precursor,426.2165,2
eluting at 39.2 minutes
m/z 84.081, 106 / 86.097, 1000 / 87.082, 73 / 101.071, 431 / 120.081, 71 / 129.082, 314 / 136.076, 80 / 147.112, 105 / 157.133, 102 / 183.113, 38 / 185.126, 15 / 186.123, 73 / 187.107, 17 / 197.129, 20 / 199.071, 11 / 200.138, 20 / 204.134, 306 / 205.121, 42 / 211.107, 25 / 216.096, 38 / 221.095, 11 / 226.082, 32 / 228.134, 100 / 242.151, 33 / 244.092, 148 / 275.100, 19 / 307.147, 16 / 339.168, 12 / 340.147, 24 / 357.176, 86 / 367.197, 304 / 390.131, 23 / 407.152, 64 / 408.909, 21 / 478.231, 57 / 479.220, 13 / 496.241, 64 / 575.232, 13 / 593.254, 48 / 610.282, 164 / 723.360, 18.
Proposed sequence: GALNEYGK
Reliability: 70%
Lower-ranked matches: GAINEYGK (30%)
I/L variants: identical fragment masses.
Precursor neutral mass: 850.418 Da
Annotation (first sequence):
* 84.081 = immonium K-17
* 86.097 = immonium L/I
* 101.071 = a(2)
* 136.076 = immonium Y
* 147.112 = y(1)
* 186.123 = y(2)-18
* 187.107 = y(2)-17
* 200.138 = int. LN-28
* 204.134 = y(2)
* 216.096 = int. NE-28
* 226.082 = int. NE-18
* 228.134 = int. LN
* 242.151 = b(3)
* 244.092 = int. NE
* 339.168 = b(4)-17
* 357.176 = int. LNE
* 367.197 = y(3)
* 407.152 = int. NEY
* 478.231 = y(4)-18
* 496.241 = y(4)
* 593.254 = y(5)-17
* 610.282 = y(5)
* 723.360 = y(6)

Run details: The study's record names Streptococcus pneumoniae TIGR4 and Streptococcus pneumoniae D39. Cleaved with trypsin. Acquisition was done on Q Exactive HF.